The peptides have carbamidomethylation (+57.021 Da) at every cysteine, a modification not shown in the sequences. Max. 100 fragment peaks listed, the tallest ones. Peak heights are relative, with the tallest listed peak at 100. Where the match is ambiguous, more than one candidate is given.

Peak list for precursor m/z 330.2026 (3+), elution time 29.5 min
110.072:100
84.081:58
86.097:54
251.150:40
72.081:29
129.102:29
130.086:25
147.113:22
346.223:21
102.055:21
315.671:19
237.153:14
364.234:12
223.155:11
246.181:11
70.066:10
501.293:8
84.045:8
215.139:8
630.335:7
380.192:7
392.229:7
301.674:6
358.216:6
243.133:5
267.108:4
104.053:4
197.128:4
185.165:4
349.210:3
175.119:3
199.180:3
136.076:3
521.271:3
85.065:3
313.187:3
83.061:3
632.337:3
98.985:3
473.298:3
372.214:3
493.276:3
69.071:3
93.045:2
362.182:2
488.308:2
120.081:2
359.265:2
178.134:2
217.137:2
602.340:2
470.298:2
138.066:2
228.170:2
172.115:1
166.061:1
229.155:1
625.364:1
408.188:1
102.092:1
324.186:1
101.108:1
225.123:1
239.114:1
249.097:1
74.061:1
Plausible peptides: {"HLLHEIVK": 0.99}
Modified residues: none
Molecular formula: C46H77N13O11
Precursor error: -0.6 ppm
Intensity explained: 84%
Backbone bonds with an ion: 6 of 7
Protein match: Insulin like 6 (INSL6, A0AC11B8L6)
Residues: 33-40
Observed mass: 987.586 Da
Residues whose order the peaks leave open: H1-L2
Peaks accounted for:
110.072 → imm(H)
84.081 → imm(K-NH3)
86.097 → imm(L/I)
251.150 → b2
72.081 → imm(V)
129.102 → y1-H2O
130.086 → y1-NH3
147.113 → y1
346.223 → b3-H2O
102.055 → imm(E)
315.671 → b5++
364.234 → b3
223.155 → a2
246.181 → y2
501.293 → b4
84.045 → imm(E-H2O)
215.139 → int. EI-CO
630.335 → b5
380.192 → int. LHE
243.133 → int. EI
267.108 → int. HE
313.187 → y5++
473.298 → a4
372.214 → b6++
493.276 → int. LLHE
362.182 → int. LHE-H2O
488.308 → y4
359.265 → y3
602.340 → a5
470.298 → y4-H2O
228.170 → y2-H2O
229.155 → y2-NH3
625.364 → y5
101.108 → imm(K)
225.123 → int. EI-H2O
239.114 → int. HE-CO
249.097 → int. HE-H2O
74.061 → y1++

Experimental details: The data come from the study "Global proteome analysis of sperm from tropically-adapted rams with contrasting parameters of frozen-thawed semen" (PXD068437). Species: Ovis aries. Sample details: strain: hair sheep. Proteolysis: trypsin. Mass spectrometer: Q Exactive Plus.